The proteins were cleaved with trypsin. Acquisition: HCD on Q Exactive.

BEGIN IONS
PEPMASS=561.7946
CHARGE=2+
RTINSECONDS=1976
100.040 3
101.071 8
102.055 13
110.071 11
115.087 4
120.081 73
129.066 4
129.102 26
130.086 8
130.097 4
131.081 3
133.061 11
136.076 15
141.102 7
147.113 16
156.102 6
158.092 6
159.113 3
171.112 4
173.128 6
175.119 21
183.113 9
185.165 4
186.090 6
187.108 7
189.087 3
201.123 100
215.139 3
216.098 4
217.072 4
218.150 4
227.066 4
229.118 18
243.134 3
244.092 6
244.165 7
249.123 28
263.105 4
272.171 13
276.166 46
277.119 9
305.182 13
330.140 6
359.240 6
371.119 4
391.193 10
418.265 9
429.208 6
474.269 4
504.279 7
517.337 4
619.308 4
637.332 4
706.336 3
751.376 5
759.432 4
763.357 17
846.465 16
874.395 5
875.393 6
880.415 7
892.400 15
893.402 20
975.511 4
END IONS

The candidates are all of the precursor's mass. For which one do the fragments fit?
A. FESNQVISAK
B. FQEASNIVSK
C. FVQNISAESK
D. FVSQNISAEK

Answer: A
The b and y ions that match come to 9 for A, 2 for B, 2 for C and 2 for D.

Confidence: 0.99
Fragment annotation:
ion	m/z
y2-NH3	201.12
imm. F	120.08
a2	249.12
y1-H2O	129.10
y8	846.47
y1	147.11
imm. E	102.06
y3	305.18
y4	418.27
b2	277.12
imm. Q	101.07
y1-NH3	130.09
int(SNQ)	330.14
int(SNQV)	429.21
y5	517.34
y2	218.15
y9	975.51
y7	759.43